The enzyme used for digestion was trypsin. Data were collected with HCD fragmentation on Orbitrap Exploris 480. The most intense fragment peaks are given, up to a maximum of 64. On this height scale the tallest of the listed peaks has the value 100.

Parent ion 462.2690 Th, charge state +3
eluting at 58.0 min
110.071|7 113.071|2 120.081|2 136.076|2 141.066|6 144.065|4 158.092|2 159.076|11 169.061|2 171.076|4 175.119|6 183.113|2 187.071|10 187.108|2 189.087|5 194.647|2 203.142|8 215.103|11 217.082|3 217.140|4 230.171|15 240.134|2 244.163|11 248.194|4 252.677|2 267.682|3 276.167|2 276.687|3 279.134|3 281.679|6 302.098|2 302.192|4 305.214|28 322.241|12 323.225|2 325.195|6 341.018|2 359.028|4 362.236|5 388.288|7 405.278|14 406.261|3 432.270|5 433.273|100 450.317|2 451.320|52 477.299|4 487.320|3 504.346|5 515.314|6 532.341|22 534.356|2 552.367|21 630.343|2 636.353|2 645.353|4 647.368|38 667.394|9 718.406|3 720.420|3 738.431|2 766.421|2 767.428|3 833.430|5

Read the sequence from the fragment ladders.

Converting the precursor at m/z 462.2690 (3+) to neutral mass gives 1383.785 Da.

y-ion series, C-terminus onward, starting at 19.018 (water plus a proton):
y1 451.320: +432.302 = K(+304.21)
y2 552.367: +101.047 = T
y3 667.394: +115.027 = D
y4 738.431: +71.037 = A
MH+ - last y ion: 646.36 = an unassigned stretch

In the b series, reading runs from the N-terminus and begins at a proton (1.007):
b1 433.273: +432.266 = Q with the terminal +304.21
b2 532.341: +99.068 = V
b3 647.368: +115.027 = D
b4 718.406: +71.038 = A
b5 833.430: +115.024 = D
From the end of the b ladder to the whole peptide (MH+, less water): 533.35 = a gap that fits K(+304.21) + T (order open)

matched_peptide = [+304.2071]-QVDADTK[+304.2071]; calculated_mass = 1383.785 Da.

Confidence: almost certain, 99%
Identified fragments:
m/z 159.076: internal DA-28
m/z 187.071: internal DA
m/z 187.108: internal VD-28
m/z 189.087: internal DT-28
m/z 215.103: internal VD
m/z 217.082: internal DT
m/z 267.682: y2-18^2+
m/z 276.687: y2^2+
m/z 302.098: internal DAD
m/z 305.214: cleaved tag
m/z 325.195: y3-18^2+
m/z 405.278: a1
m/z 433.273: b1
m/z 451.320: y1
m/z 504.346: a2
m/z 515.314: b2-17
m/z 532.341: b2
m/z 534.356: y2-18
m/z 552.367: y2
m/z 630.343: b3-17
m/z 647.368: b3
m/z 667.394: y3
m/z 718.406: b4
m/z 720.420: y4-18
m/z 738.431: y4
m/z 833.430: b5